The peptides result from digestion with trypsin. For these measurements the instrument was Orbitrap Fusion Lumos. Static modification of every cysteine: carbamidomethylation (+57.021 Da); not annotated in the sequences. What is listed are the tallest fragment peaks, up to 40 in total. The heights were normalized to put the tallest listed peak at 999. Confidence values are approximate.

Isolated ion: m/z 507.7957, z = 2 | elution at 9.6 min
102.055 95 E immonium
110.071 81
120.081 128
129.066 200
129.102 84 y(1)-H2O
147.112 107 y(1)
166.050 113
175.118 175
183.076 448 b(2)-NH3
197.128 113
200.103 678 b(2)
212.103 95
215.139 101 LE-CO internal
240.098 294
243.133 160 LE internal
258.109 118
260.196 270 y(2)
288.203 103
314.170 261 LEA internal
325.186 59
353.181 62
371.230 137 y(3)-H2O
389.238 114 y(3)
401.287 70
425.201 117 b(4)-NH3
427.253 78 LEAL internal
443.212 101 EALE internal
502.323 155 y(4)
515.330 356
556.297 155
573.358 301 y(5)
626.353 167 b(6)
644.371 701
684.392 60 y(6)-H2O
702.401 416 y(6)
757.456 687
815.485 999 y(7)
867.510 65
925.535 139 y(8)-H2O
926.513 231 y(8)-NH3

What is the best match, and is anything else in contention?
AQLEALELK
Confidence in the match: 0.99

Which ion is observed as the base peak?
m/z 815.485 is due to y(7), that is, the last 7 residues (LEALELK), charge 1+.

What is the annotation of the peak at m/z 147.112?
m/z 147.112, ion y(1), the last residue (K), charge 1+.

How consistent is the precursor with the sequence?
Calculated m/z: 507.7951; error: +1.1 ppm.

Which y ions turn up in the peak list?
y1, y2, y3, y4, y5, y6 and y7.